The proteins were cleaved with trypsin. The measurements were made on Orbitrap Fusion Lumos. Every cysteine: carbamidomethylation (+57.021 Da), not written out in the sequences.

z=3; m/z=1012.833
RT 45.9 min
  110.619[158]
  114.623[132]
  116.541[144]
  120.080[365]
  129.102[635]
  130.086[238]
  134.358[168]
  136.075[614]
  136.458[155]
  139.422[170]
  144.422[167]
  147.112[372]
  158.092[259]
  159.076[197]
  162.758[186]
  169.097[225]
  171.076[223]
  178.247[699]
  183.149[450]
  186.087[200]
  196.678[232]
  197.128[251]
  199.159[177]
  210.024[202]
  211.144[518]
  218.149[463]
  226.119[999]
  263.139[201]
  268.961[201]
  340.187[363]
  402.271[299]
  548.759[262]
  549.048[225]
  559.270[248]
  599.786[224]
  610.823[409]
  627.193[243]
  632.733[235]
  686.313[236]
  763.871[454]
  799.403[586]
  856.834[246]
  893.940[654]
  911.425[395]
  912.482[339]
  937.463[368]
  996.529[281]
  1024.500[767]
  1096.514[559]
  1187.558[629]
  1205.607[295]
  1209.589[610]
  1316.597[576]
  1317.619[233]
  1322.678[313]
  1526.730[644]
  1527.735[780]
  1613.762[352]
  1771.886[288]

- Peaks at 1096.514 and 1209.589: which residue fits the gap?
  The step is 113.075; leucine or isoleucine (L/I) has residue mass 113.084 and matches it.

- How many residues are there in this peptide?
  Its length is 27 residues.

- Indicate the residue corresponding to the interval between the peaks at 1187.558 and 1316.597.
  The difference is 129.039, which corresponds to glutamate (E), residue mass 129.043.

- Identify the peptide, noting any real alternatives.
  NAPQPMKEEALLTSPLEYSNEEYAIAK (secure)

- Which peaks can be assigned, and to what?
  129.10 -> y1-H2O, 130.09 -> y1-NH3, 136.08 -> Y immonium, 147.11 -> y1, 158.09 -> a2, 186.09 -> b2, 218.15 -> y2, 340.19 -> PLE internal, 402.27 -> y4, 548.76 -> b10++, 686.31 -> PMKEEA internal, 763.87 -> y13++, 937.46 -> y8, 1024.50 -> y9, 1096.51 -> b10, 1187.56 -> y10, 1209.59 -> b11, 1316.60 -> y11, 1322.68 -> b12, 1526.73 -> y13, 1527.74 -> y13 isotope, 1613.76 -> y14